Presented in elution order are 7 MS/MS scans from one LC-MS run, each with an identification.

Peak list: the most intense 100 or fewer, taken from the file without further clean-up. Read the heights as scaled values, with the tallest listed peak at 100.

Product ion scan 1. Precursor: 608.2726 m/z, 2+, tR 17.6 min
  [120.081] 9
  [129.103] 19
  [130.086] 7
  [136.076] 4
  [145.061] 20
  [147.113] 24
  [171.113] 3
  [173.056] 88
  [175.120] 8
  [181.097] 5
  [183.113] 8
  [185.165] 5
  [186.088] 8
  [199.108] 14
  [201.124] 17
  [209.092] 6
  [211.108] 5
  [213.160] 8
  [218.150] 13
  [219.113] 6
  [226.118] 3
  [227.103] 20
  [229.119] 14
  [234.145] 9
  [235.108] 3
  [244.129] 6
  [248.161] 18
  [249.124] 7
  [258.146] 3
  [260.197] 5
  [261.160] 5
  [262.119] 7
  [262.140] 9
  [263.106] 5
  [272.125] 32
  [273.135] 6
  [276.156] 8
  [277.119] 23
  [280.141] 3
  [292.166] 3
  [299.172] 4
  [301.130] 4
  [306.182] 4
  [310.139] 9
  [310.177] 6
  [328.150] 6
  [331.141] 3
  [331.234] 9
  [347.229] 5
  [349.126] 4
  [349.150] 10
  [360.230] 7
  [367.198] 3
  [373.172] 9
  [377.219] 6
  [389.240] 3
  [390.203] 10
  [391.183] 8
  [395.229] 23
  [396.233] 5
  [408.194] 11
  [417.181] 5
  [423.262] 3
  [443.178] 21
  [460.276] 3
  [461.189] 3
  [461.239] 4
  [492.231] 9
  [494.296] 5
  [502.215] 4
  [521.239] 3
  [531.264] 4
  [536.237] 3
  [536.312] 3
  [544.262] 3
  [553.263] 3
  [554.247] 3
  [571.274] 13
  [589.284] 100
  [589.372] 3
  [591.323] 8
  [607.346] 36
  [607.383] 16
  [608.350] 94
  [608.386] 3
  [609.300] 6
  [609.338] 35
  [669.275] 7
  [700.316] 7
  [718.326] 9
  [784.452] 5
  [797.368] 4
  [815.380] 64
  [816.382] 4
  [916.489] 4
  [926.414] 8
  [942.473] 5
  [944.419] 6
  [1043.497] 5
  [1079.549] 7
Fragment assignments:
y1+	147.113
y2+	262.140
y3+	391.183
y4+	492.231
y5+	589.284
y6+	718.326
y7+	815.380
y7++	408.194
y8+	944.419
y9+	1043.497
b1+	173.056
b2+	272.125
y1-H2O+	129.103
y1-NH3+	130.086
y5-H2O+	571.274
y6-H2O+	700.316
y7-H2O+	797.368
y8-H2O+	926.414
a1+	145.061
a2+	244.129
a3+	373.172
int. PT-CO	171.113
int. PT-H2O	181.097
int. PT	199.108
int. VE-CO	201.124
int. EP-H2O	209.092
int. VE-H2O	211.108
int. EP	227.103
int. VE	229.119
int. EPT-H2O	310.139
int. EPT	328.150
int. PTED	443.178
int. PEPTE	554.247
int. PEPTED	669.275
y7+ 13C	816.382
Proposed sequence: [+43.0058]-EVEPEPTEDK
Probability: 0.99
Elemental formula: C50H78N12O23 | Error: +0.3 ppm

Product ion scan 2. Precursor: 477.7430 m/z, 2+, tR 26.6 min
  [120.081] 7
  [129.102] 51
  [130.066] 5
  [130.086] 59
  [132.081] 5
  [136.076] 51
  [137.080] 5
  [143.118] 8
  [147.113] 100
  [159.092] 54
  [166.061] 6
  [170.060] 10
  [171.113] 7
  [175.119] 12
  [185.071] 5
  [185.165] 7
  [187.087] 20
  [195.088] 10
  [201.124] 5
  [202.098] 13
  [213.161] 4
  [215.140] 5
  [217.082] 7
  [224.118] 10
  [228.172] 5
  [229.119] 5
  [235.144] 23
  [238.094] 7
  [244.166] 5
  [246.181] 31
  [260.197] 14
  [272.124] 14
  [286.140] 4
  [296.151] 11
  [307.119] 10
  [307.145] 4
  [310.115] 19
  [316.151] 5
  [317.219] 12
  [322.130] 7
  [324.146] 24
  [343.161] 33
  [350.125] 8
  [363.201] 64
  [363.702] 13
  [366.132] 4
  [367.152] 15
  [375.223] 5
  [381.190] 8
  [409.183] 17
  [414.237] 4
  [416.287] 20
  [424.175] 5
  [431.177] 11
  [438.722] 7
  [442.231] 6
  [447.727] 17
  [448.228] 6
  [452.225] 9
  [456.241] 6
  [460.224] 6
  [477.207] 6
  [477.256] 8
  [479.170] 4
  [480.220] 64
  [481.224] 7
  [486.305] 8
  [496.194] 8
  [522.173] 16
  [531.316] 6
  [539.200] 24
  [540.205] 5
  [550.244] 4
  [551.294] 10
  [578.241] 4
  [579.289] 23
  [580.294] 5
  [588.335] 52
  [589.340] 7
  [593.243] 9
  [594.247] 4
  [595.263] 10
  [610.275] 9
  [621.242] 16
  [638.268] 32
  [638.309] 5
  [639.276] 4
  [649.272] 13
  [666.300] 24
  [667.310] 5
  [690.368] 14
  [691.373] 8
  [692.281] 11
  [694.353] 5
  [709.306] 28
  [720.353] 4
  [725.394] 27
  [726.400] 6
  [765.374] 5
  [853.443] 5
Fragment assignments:
y1+	147.113
y2+	246.181
y3+	317.219
y4+	416.287
y5+	531.316
y6+	588.335
y7+	725.394
y7++	363.201
b2+	367.152
b3+	424.175
b4+	539.200
b5+	638.268
b6+	709.306
y1-H2O+	129.102
y1-NH3+	130.086
y2-H2O+	228.172
a1+	202.098
a5+	610.275
int. GDV	272.124
int. DVA	286.140
int. HGD	310.115
int. GDVA	343.161
int. HGDV	409.183
W immonium	159.092
y7++ 13C	363.702
b4+ 13C	540.205
y6+ 13C	589.340
b5+ 13C	639.276
y7+ 13C	726.400
Proposed sequence: [+43.0058]-WHGDVAVK
Probability: 0.99
Elemental formula: C43H63N13O12 | Error: -0.5 ppm

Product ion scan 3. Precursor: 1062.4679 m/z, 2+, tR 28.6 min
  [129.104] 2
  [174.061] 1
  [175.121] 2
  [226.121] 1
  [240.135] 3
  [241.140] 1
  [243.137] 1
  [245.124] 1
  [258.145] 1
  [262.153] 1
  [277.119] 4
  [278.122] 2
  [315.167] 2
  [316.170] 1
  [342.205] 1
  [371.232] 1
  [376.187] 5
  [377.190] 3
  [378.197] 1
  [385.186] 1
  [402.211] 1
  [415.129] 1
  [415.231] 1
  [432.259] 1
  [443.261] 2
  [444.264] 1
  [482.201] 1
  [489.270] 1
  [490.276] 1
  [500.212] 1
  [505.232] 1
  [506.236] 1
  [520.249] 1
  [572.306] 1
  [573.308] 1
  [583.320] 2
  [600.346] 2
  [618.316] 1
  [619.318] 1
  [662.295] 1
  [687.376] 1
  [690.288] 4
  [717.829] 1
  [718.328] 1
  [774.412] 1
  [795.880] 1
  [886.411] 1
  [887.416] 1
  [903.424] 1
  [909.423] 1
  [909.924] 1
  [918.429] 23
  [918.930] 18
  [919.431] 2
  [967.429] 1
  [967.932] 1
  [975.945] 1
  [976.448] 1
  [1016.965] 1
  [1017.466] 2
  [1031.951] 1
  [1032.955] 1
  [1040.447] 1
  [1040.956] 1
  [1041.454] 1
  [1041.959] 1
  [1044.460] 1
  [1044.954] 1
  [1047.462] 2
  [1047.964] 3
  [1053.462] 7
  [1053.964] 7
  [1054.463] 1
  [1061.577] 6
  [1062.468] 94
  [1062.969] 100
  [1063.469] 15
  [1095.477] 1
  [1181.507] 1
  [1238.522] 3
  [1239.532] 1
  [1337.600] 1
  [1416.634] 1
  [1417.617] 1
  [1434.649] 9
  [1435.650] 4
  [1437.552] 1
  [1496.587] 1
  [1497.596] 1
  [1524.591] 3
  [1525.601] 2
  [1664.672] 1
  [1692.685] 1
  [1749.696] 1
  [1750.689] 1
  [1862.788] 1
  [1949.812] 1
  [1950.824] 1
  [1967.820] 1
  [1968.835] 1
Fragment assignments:
y1+	175.121
y2+	262.153
y4+	432.259
y6+	600.346
y7+	687.376
y8+	774.412
y11+	1181.507
y12+	1238.522
y13+	1337.600
y14+	1434.649
y14++	717.829
y15++	795.880
y18++	918.429
y19++	975.945
b1+	174.061
b6+	690.288
b8+	886.411
b13+	1437.552
b14+	1524.591
b16+	1692.685
b17+	1749.696
b18+	1862.788
b19+	1949.812
y2-NH3+	245.124
y4-NH3+	415.231
y6-NH3+	583.320
y14-H2O+	1416.634
y14-NH3+	1417.617
y18-H2O++	909.423
y19-NH3++	967.429
b4-H2O+	415.129
a6+	662.295
a14+	1496.587
parent-H2O++	1053.462
parent++	1062.468
int. PAG	226.121
int. GLS-H2O	240.135
int. GLS	258.145
int. SGTR	402.211
int. GLS-H2O 13C	241.140
y14++ 13C	718.328
b8+ 13C	887.416
y18-H2O++ 13C	909.924
y18++ 13C	918.930
y18++ 13C2	919.431
y19-NH3++ 13C	967.932
y19++ 13C	976.448
parent-H2O++ 13C	1053.964
parent-H2O++ 13C2	1054.463
parent++ 13C	1062.969
parent++ 13C2	1063.469
y12+ 13C	1239.532
y14+ 13C	1435.650
a14+ 13C	1497.596
b14+ 13C	1525.601
b17+ 13C	1750.689
b19+ 13C	1950.824
Proposed sequence: [+42.0106]-MDSGTRPVGSC[+57.0215]C[+57.0215]SSPAGLSR
Probability: 0.99
Elemental formula: C82H138N28O32S3 | Error: +0.9 ppm

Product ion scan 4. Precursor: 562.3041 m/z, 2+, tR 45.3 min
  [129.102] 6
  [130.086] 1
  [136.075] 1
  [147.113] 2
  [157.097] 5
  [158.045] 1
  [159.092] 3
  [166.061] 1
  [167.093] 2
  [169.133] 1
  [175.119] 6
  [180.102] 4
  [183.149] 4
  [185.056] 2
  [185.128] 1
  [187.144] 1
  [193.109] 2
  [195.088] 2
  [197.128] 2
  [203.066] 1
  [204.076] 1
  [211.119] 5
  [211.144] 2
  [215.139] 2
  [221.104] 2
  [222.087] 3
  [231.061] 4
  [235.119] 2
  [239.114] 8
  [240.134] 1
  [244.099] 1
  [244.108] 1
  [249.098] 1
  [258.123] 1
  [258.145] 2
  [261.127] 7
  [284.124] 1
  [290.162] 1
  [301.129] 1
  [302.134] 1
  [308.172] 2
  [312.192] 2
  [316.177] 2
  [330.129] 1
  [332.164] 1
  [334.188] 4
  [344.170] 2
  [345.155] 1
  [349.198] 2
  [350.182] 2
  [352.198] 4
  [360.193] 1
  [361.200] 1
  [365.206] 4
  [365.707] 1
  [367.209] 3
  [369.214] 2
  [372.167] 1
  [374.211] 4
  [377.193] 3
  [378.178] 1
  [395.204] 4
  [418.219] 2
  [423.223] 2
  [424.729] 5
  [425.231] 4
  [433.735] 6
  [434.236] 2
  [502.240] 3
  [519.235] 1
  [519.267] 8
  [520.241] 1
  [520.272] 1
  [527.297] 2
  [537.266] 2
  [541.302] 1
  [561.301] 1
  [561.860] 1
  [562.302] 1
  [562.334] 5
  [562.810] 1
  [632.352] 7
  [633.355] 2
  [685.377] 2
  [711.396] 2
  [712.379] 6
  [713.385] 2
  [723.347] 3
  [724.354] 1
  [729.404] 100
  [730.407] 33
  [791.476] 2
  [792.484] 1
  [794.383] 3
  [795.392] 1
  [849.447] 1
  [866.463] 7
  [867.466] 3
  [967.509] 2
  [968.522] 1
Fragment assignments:
y1+	175.119
y3+	418.219
y4+	519.267
y5+	632.352
y6+	729.404
y6++	365.206
y7+	866.463
y7++	433.735
y8+	967.509
b1+	157.097
b2+	258.145
b3+	395.204
y2-NH3+	344.170
y4-NH3+	502.240
y6-H2O+	711.396
y6-NH3+	712.379
y7-H2O++	424.729
b2-H2O+	240.134
b3-H2O+	377.193
a1+	129.102
a3+	367.209
parent++	562.302
int. PI-CO	183.149
int. IT-CO	187.144
int. IT-H2O	197.128
int. TH-CO	211.119
int. PI	211.144
int. IT	215.139
int. TH-H2O	221.104
int. HP	235.119
int. TH	239.114
int. GW	244.108
int. PIT	312.192
int. TGW	345.155
int. PITG	369.214
W immonium	159.092
y6++ 13C	365.707
y7-H2O++ 13C	425.231
y7++ 13C	434.236
y4+ 13C	520.272
y5+ 13C	633.355
y6-NH3+ 13C	713.385
y6+ 13C	730.407
y7+ 13C	867.466
Proposed sequence: [+43.0058]-LTHPITGWR
Probability: 0.99
Elemental formula: C51H78N16O13 | Error: +0.2 ppm

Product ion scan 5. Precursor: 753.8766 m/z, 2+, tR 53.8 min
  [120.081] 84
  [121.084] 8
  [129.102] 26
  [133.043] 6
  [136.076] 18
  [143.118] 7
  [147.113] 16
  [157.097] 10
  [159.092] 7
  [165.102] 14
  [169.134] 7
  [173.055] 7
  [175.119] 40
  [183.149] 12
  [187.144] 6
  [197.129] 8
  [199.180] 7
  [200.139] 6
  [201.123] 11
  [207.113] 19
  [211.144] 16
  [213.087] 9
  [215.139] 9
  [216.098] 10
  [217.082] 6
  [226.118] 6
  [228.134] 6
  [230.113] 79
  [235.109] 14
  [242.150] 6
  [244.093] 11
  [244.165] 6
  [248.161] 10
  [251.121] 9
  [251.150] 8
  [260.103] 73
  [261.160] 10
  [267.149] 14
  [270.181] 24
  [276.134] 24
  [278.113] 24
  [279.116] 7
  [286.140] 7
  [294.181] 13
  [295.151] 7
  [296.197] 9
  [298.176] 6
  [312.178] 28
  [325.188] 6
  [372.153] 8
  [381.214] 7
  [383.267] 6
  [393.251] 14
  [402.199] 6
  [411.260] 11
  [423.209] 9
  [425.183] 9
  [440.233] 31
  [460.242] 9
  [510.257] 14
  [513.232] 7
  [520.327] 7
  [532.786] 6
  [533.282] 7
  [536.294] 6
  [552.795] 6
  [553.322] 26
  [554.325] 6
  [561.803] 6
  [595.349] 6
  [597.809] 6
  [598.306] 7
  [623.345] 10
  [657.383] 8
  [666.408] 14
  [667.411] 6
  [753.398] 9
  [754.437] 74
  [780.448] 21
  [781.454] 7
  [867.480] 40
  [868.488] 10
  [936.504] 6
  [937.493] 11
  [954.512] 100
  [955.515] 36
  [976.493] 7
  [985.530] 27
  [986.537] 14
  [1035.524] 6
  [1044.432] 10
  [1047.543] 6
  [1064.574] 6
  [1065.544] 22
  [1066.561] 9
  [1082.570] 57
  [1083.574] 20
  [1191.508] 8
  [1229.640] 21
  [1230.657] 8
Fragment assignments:
y1+	175.119
y2+	312.178
y3+	440.233
y4+	553.322
y5+	666.408
y6+	780.448
y7+	867.480
y8+	954.512
y9+	1082.570
y10+	1229.640
b2+	278.113
b3+	425.183
y2-NH3+	295.151
y3-NH3+	423.209
y4-NH3+	536.294
y8-H2O+	936.504
y8-NH3+	937.493
y9-NH3+	1065.544
y9-H2O++	532.786
b2-H2O+	260.103
int. NL-CO	200.139
int. QS	216.098
int. NL	228.134
int. IQ	242.150
int. FQ	276.134
int. SSNL	402.199
F immonium	120.081
F immonium 13C	121.084
b2+ 13C	279.116
y9-H2O++ 13C	533.282
y4+ 13C	554.325
y5+ 13C	667.411
y6+ 13C	781.454
y7+ 13C	868.488
y8+ 13C	955.515
y9+ 13C	1083.574
Proposed sequence: [+43.0058]-SFFQSSNLIQHR
Probability: 0.99
Elemental formula: C66H99N21O20 | Error: +0.7 ppm

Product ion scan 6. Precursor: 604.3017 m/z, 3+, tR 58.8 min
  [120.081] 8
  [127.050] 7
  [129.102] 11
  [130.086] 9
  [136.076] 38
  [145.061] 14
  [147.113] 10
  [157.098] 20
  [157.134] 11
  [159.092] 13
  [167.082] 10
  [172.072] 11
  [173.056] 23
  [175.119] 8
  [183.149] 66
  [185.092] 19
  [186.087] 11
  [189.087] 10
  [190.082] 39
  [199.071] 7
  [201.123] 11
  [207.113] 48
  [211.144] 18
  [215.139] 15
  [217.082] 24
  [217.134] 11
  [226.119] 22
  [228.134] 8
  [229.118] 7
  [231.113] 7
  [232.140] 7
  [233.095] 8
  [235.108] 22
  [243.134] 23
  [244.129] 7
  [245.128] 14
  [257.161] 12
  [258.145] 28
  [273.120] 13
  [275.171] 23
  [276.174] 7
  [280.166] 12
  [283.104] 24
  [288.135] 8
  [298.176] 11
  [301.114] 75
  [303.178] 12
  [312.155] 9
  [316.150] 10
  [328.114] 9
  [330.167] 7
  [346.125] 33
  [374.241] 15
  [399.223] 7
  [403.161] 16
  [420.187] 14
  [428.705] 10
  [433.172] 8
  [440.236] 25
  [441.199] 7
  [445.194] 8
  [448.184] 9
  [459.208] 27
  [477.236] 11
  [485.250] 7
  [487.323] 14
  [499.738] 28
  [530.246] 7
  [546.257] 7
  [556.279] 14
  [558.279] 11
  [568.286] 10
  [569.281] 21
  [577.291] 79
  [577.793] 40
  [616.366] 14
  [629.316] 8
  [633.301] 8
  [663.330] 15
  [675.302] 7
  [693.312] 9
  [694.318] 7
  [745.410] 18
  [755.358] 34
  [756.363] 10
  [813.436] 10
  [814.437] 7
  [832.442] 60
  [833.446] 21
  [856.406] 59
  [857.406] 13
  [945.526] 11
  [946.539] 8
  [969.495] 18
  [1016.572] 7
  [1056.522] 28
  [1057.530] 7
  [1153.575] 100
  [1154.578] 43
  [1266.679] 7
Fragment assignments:
y1+	175.119
y2+	232.140
y3+	303.178
y4+	440.236
y5+	569.281
y7+	856.406
y7++	428.705
y8+	969.495
y8++	485.250
y10+	1153.575
y10++	577.291
b2+	173.056
b3+	301.114
b4+	448.184
b10+	1056.522
y7-NH3++	420.187
y10-H2O++	568.286
b3-H2O+	283.104
a2+	145.061
a3+	273.120
int. IPS-H2O	280.166
int. IPS	298.176
int. PSIT	399.223
F immonium	120.081
W immonium	159.092
y10++ 13C	577.793
y7+ 13C	857.406
b10+ 13C	1057.530
y10+ 13C	1154.578
Proposed sequence: N[+0.9840]GQFPIPSITWEHAGR
Probability: 0.90
Other possibilities: NGQ[+0.9840]FPIPSITWEHAGR, probability 0.05
The doubt is over which residue is modified.
Elemental formula: C82H119N23O24 | Error: +1.9 ppm

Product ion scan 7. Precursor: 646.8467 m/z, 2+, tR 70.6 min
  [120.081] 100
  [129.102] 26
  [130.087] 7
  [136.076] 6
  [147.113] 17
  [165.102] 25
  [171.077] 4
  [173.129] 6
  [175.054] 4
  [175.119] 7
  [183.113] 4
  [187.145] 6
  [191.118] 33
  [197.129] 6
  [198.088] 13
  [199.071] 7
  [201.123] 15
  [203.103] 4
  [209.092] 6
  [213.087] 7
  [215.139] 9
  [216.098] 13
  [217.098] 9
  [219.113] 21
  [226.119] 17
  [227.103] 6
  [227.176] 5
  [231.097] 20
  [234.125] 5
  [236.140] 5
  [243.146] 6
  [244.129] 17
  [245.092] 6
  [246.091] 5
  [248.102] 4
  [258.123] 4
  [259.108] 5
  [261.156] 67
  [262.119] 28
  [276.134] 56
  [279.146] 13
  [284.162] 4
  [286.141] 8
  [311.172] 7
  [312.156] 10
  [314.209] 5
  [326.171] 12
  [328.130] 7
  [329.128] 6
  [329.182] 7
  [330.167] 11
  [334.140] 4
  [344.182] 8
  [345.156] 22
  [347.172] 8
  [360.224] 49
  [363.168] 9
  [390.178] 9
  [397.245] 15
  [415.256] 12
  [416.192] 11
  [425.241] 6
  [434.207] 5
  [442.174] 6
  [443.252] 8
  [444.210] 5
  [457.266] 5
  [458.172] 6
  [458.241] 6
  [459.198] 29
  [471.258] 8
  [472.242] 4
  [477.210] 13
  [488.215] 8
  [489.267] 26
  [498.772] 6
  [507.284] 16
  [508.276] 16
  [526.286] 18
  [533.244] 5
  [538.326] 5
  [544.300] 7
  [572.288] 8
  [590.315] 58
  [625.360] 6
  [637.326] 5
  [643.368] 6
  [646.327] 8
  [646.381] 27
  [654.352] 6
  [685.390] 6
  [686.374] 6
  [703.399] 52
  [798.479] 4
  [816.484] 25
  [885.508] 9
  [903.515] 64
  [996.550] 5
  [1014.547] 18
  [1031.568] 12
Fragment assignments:
y1+	147.113
y2+	261.156
y3+	360.224
y4+	489.267
y5+	590.315
y6+	703.399
y7+	816.484
y8+	903.515
y9+	1031.568
b2+	262.119
b3+	390.178
b4+	477.210
y1-H2O+	129.102
y1-NH3+	130.087
y2-H2O+	243.146
y2-NH3+	244.129
y4-H2O+	471.258
y4-NH3+	472.242
y6-H2O+	685.390
y6-NH3+	686.374
y7-H2O+	798.479
y8-H2O+	885.508
y8-H2O++	443.252
y9-NH3+	1014.547
y9-H2O++	507.284
b4-H2O+	459.198
b5-H2O+	572.288
a2+	234.125
int. SL-CO	173.129
int. SL-H2O	183.113
int. LT-CO	187.145
int. LT-H2O	197.129
int. QS-H2O	198.088
int. SL	201.123
int. TE-CO	203.103
int. TE-H2O	213.087
int. LT	215.139
int. QS	216.098
int. LL	227.176
int. TE	231.097
int. FQ	276.134
int. QSL-H2O	311.172
int. TEV-H2O	312.156
int. SLL	314.209
int. LTE-H2O	326.171
int. QSL	329.182
int. TEV	330.167
int. LTE	344.182
int. FQS-H2O	345.156
int. FQS	363.168
int. SLLT	415.256
int. TEVN	444.210
int. LLTE	457.266
F immonium	120.081
Proposed sequence: [+43.0058]-AFQSLLTEVNK
Probability: 0.99
Elemental formula: C57H93N15O19 | Error: +1.3 ppm

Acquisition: Sample source (organism): Homo sapiens. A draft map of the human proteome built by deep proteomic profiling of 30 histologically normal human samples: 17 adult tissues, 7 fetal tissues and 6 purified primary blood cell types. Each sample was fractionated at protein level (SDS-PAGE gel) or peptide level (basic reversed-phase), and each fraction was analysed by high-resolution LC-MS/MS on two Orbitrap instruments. Conditions of this sample: clinical group: histologically normal; time: adult; material: monocytes; extract: basic reversed-phase peptide fractionation; method: basic reversed-phase fractionation, LTQ Orbitrap Elite; fraction: 19. Digestion: trypsin. Fragmentation used: HCD.